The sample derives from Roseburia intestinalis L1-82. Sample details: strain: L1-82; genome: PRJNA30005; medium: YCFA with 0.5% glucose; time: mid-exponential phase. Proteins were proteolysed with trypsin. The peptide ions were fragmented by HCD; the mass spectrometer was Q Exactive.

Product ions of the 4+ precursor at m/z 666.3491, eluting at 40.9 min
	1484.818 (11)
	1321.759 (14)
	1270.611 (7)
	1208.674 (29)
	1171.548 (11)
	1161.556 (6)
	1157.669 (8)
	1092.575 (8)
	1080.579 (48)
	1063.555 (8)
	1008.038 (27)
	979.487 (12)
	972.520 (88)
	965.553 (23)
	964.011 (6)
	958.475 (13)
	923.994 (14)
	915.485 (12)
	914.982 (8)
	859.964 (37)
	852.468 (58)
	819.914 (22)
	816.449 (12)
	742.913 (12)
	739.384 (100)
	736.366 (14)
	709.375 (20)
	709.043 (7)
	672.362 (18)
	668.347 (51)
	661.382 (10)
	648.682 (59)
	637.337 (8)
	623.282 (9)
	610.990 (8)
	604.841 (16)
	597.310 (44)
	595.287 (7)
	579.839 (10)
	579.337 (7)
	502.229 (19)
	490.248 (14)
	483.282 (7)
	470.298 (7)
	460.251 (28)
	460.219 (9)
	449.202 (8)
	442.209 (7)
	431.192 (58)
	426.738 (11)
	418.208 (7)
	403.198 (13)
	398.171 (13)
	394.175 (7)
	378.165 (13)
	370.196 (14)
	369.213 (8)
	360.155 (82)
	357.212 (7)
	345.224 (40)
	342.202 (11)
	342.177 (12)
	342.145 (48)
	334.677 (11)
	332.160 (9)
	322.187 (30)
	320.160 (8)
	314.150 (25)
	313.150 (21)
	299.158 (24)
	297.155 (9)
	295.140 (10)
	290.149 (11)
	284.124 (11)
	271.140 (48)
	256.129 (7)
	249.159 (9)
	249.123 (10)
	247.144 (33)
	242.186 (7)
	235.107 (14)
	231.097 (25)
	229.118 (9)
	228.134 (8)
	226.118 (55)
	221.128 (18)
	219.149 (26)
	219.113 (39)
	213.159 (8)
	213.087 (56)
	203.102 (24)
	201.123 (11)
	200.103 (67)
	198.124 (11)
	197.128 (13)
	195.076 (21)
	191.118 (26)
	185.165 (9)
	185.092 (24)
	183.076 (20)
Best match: ETFAAQAPQSFYLKDIIAAHDAVR 0.99
Modifications: none; Cleavages seen: 19 of 23; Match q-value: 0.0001; Species: Roseburia intestinalis
Ions assigned:
mz,ion
345.224,y3
460.251,y4
597.310,y5
299.158,y5^2
668.347,y6
334.677,y6^2
739.384,y7
370.196,y7^2
852.468,y8
426.738,y8^2
965.553,y9
483.282,y9^2
1080.579,y10
1208.674,y11
604.841,y11^2
1321.759,y12
661.382,y12^2
1484.818,y13
742.913,y13^2
816.449,y14^2
859.964,y15^2
923.994,y16^2
972.520,y17^2
648.682,y17^3
1008.038,y18^2
672.362,y18^3
231.097,b2
378.165,b3
449.202,b4
1063.555,y10-NH3
914.982,y16-H2O^2
915.485,y16-NH3^2
964.011,y17-NH3^2
213.087,b2-H2O
360.155,b3-H2O
431.192,b4-H2O
502.229,b5-H2O
203.102,a2
191.118,FA-CO internal
198.124,PQ-CO internal
200.103,AQ internal
201.123,DI-CO internal
219.113,FA internal
221.128,TF-CO internal
226.118,PQ internal
229.118,DI internal
235.107,SF internal
242.186,LK internal
249.123,TF internal
271.140,AAQ internal
290.149,FAA internal
295.140,PQS-H2O internal
297.155,QAP internal
313.150,PQS internal
320.160,TFA internal
342.177,AAQA internal
342.202,DII internal
357.212,LKD internal
398.171,SFY internal
418.208,FAAQ internal
460.219,PQSF internal
470.298,LKDI internal
623.282,PQSFY internal
736.366,PQSFYL internal